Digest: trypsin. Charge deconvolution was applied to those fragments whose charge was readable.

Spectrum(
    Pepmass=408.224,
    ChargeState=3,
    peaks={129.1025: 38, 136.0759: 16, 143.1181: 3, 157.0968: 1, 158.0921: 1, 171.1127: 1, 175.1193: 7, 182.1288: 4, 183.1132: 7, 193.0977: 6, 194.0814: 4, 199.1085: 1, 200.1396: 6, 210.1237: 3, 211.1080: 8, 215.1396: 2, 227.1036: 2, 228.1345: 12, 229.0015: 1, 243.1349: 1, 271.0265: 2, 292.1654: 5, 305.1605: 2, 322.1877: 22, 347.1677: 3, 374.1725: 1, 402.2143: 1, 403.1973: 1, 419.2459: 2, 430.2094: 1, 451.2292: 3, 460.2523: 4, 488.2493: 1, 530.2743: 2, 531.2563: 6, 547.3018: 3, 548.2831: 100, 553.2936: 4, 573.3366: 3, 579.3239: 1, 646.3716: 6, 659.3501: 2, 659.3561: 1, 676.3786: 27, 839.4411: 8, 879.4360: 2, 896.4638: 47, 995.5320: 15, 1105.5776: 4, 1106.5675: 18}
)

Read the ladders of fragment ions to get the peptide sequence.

The uncharged mass of the precursor at m/z 408.224 (3+) is 1221.650 Da.

Take water plus a proton (19.018) as the start and read the y series from the C-terminus:
y1 175.1193: +156.1015 = R
y2 322.1877: +147.0684 = F
y3 451.2292: +129.0415 = E
y4 548.2831: +97.0539 = P
y5 676.3786: +128.0955 = K
y6 839.4411: +163.0625 = Y
y7 896.4638: +57.0227 = G
y8 995.5320: +99.0682 = V
From the last y ion up to MH+: 227.13 = a gap consistent with A + R, or L/I + N, or Q + V

Reading, N- to C-terminus: [gap 227.13]VGYKPEFR (unresolved stretches are given as masses).

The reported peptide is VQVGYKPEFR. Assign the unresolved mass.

VQ accounts for the 227.13 gap (calc. 227.127).
Peptide mass: 1221.651 Da (calculated).

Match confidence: 0.99
Ions assigned: 548.2831 = y4, 896.4638 = y7, 129.1025 = int(VG-CO), 676.3786 = y5, 322.1877 = y2, 1106.5675 = y9-NH3, 136.0759 = Imm-Y, 995.5320 = y8, 228.1345 = b2, 839.4411 = y6, 211.1080 = b2-NH3, 175.1193 = y1, 200.1396 = a2, 531.2563 = y4-NH3, 292.1654 = int(YK), 553.2936 = y9-H2O^2, 1105.5776 = y9-H2O, 451.2292 = y3, 210.1237 = b2-H2O, 659.3501 = y5-NH3, 305.1605 = y2-NH3, 530.2743 = y4-H2O, 227.1036 = int(PE), 879.4360 = y7-NH3, 158.0921 = y1-NH3, 157.0968 = int(VG), 374.1725 = int(PEF), 199.1085 = int(PE-CO)